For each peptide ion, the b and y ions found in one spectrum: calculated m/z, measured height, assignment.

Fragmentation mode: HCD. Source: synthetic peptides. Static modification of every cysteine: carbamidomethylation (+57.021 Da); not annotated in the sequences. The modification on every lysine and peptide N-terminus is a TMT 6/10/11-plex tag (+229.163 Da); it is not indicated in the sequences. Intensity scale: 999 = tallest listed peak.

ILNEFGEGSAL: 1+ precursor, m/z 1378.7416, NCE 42
(203.139,10) = y(2)
(343.254,999) = b(1)
(456.338,390) = b(2)
(570.381,350) = b(3)
(699.424,160) = b(4)
(846.492,30) = b(5)
(903.514,20) = b(6)
(1032.556,10) = b(7)

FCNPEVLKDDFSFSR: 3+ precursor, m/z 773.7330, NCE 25
(175.119,143) = y(1)
(643.320,500) = y(5)
(651.312,71) = b(3)
(721.896,143) = y(10)^2+
(723.913,143) = b(8)^2+
(758.347,214) = y(6)
(781.426,428) = b(9)^2+
(834.943,71) = y(12)^2+
(838.940,999) = b(10)^2+
(877.408,143) = b(5)
(912.474,71) = b(11)^2+
(971.980,143) = y(14)^2+
(1073.040,143) = b(14)^2+

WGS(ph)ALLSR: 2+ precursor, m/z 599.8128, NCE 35
(175.119,999) = y(1)
(262.151,430) = y(2)
(375.235,490) = y(3)
(416.250,310) = b(1)
(473.271,120) = b(2)
(488.319,140) = y(4)
(559.356,769) = y(5)
(824.391,230) = b(5)
(937.475,110) = b(6)

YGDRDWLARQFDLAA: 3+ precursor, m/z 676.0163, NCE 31
(161.092,304) = y(2)
(361.195,261) = b(4)^2+
(418.709,999) = b(5)^2+
(565.282,434) = b(3)
(568.290,130) = b(7)^2+
(603.809,87) = b(8)^2+
(681.859,174) = b(9)^2+
(731.383,521) = y(12)^2+
(876.936,174) = b(12)^2+
(891.468,87) = y(8)
(933.478,130) = b(13)^2+
(968.997,87) = b(14)^2+
(1004.552,87) = y(9)
(1190.632,261) = y(10)

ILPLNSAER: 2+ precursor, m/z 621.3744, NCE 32
(175.119,619) = y(1)
(304.162,20) = y(2)
(343.254,869) = b(1)
(375.199,30) = y(3)
(393.709,20) = y(7)^2+
(450.251,20) = y(8)^2+
(456.338,879) = b(2)
(462.231,40) = y(4)
(553.391,20) = b(3)
(576.274,40) = y(5)
(666.475,220) = b(4)
(689.358,40) = y(6)
(780.518,150) = b(5)
(786.410,999) = y(7)
(867.550,100) = b(6)
(899.495,759) = y(8)
(938.587,130) = b(7)
(1067.630,270) = b(8)

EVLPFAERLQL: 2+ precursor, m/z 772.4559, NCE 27
(260.160,60) = y(2)
(359.213,410) = b(1)
(458.281,450) = b(2)
(529.346,230) = y(4)
(571.365,999) = b(3)
(586.337,260) = b(8)^2+
(642.879,110) = b(9)^2+
(706.909,390) = b(10)^2+
(729.425,50) = y(6)
(815.486,110) = b(5)
(886.524,90) = b(6)
(973.547,679) = y(8)
(1015.566,130) = b(7)
(1086.631,220) = y(9)
(1185.699,180) = y(10)

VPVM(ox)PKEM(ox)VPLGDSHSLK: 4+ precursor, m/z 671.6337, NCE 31
(329.239,272) = b(1)
(357.229,204) = y(4)^2+
(376.276,182) = y(1)
(400.745,340) = y(5)^2+
(486.769,45) = y(7)^2+
(489.360,340) = y(2)
(525.360,68) = b(3)
(576.392,795) = y(3)
(591.838,182) = y(9)^2+
(628.378,68) = b(7)^2+
(671.380,999) = y(14)^3+
(672.395,431) = b(4)
(701.896,68) = b(8)^2+
(703.381,68) = b(15)^3+
(713.451,68) = y(4)
(732.392,114) = b(16)^3+
(751.430,227) = b(9)^2+
(785.765,159) = y(17)^3+
(800.483,91) = y(5)
(856.498,45) = b(11)^2+
(915.510,23) = y(6)
(942.522,227) = b(13)^2+
(972.531,91) = y(7)
(986.038,159) = b(14)^2+
(1006.566,23) = y(14)^2+
(1182.668,114) = y(9)

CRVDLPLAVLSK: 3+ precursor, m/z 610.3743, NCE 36
(273.655,20) = b(2)^2+
(376.276,290) = y(1)
(380.702,999) = b(4)^2+
(437.244,140) = b(5)^2+
(463.308,529) = y(2)
(485.771,250) = b(6)^2+
(542.313,380) = b(7)^2+
(576.392,500) = y(3)
(577.831,609) = b(8)^2+
(627.366,290) = b(9)^2+
(642.410,90) = y(10)^2+
(675.460,180) = y(4)
(683.908,90) = b(10)^2+
(746.497,210) = y(5)
(760.397,90) = b(4)
(859.581,60) = y(6)
(873.481,60) = b(5)
(956.634,130) = y(7)
(1069.718,80) = y(8)
(1083.618,20) = b(7)
(1154.655,100) = b(8)
(1253.724,20) = b(9)

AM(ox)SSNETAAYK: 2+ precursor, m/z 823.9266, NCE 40
(301.207,819) = b(1)
(376.276,999) = y(1)
(448.243,130) = b(2)
(456.255,20) = y(6)^2+
(535.275,50) = b(3)
(539.339,849) = y(2)
(610.376,679) = y(3)
(622.307,50) = b(4)
(681.413,579) = y(4)
(736.350,60) = b(5)
(782.461,509) = y(5)
(865.392,90) = b(6)
(911.504,190) = y(6)
(966.440,90) = b(7)
(1025.547,220) = y(7)
(1037.477,90) = b(8)
(1108.514,90) = b(9)
(1112.578,420) = y(8)
(1199.611,320) = y(9)
(1271.578,30) = b(10)

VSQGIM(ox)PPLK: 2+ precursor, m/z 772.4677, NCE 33
(329.239,320) = b(1)
(376.276,250) = y(1)
(416.271,150) = b(2)
(489.360,30) = y(2)
(544.329,170) = b(3)
(586.413,150) = y(3)
(601.351,190) = b(4)
(683.465,999) = y(4)
(714.435,350) = b(5)
(830.501,110) = y(5)
(861.470,270) = b(6)
(943.585,30) = y(6)
(1000.606,50) = y(7)
(1128.665,20) = y(8)
(1168.660,30) = b(9)
(1215.697,60) = y(9)

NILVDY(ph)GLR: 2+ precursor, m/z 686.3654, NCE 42
(175.119,999) = y(1)
(288.203,70) = y(2)
(344.213,879) = b(1)
(345.224,140) = y(3)
(457.297,599) = b(2)
(570.381,539) = b(3)
(588.254,729) = y(4)
(669.450,190) = b(4)
(703.281,110) = y(5)
(784.477,440) = b(5)
(802.349,90) = y(6)
(915.434,140) = y(7)
(1027.506,60) = b(6)
(1028.518,90) = y(8)
(1084.528,90) = b(7)